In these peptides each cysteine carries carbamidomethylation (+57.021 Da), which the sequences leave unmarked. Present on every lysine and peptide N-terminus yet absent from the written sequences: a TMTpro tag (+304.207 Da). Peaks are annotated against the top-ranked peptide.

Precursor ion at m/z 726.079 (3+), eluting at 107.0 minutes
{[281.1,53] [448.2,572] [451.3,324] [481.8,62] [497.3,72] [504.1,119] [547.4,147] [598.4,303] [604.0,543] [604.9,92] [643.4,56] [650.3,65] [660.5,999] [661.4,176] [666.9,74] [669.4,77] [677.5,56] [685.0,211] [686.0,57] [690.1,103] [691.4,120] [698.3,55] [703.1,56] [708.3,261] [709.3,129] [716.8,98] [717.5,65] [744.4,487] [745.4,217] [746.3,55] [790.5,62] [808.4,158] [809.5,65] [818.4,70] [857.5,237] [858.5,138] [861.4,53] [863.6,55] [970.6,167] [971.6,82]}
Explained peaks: 744.4 -> y6 | 857.5 -> y7 +L | 970.6 -> y8 +L | 685.0 -> y12²⁺ | 650.3 -> b3 +ITM | 808.4 -> b5 +SA | 547.4 -> b8²⁺ +PGM | 604.0 -> b9²⁺ +I | 660.5 -> b10²⁺ +L | 716.8 -> b11²⁺ +L | 790.5 -> b5-H2O | 745.4 -> y6 isotope | 809.5 -> b5 isotope | 858.5 -> y7 isotope | 971.6 -> y8 isotope
Likeliest peptide: ITMSAPGMILLPVIMER (confidence 90%)
Modifications: only the fixed ones
Chemical formula: C91[13C]7H171N21[15N]2O25S3
Calculated monoisotopic mass: 2175.2154 Da
Intensity explained: 54%
Bond coverage: 6 of 16
Protein: Sideroflexin-2 (SFXN2, Q96NB2)
Location: 233-249
Protein's organism: Homo sapiens
Neutral mass: 2175.215 Da

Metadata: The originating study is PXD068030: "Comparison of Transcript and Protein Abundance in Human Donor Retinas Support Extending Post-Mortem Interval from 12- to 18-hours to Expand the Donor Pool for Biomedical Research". Source species: Homo sapiens. The study tested whether extending the post-mortem interval from 12 to 18 hours changes transcript and protein abundance in human donor retinas. Paired eyes from 7 donors were used: the right eye retina was preserved at 12 hours and the left eye at 18 hours. Proteins were measured by TMTpro 16-plex quantitative proteomics, with all samples in one multiplex split into high-pH fractions. Sample conditions: material: retina (macular punch inferior to fovea); mixed in multiplex: post-mortem interval 12 h and 18 h, 7 donors; fraction: high pH fraction 34% acetonitrile. Proteins were subjected to digestion with trypsin. Data were collected with CID fragmentation on Orbitrap Eclipse. The fragment scans are low resolution (about ±0.5 m/z).